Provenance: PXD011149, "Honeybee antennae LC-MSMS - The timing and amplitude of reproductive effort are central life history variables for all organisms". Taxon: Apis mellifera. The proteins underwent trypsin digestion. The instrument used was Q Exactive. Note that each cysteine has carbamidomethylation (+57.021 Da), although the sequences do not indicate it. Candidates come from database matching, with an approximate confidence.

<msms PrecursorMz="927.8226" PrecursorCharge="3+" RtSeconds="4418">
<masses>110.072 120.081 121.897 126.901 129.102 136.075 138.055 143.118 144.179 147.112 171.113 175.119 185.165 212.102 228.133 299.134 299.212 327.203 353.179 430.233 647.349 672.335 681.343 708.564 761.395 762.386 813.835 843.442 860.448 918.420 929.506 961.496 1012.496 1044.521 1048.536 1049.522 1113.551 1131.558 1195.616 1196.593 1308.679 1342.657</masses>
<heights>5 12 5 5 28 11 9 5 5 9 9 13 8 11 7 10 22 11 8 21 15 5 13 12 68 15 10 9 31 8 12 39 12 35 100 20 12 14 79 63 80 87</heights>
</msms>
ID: IGGVKPETFDSQTILFSTVNSNGITR 0.99
Modifications: none
Chemical formula: C122H197N33O41
Calculated mass: 2780.4345 Da
Mass error: +4.1 ppm
Share of listed intensity explained: 67%
Backbone bonds with an ion: 14 of 25
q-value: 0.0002
Protein: Uncharacterized protein LOC726353 isoform X1 (726353, A0A7M7G005)
Taxon: Apis mellifera
Fragment ions:
Imm-F: 120.081
a2: 143.118
b2: 171.113
y1: 175.119
b3: 228.133
b4: 327.203
y6: 647.349
b13-NH3 2+: 672.335
y7: 761.395
y8-NH3: 843.442
y8: 860.448
b9: 929.506
y9: 961.496
b10: 1044.521
y10: 1048.536
b11-H2O: 1113.551
b11: 1131.558
y11: 1195.616
y12: 1308.679
b13-H2O: 1342.657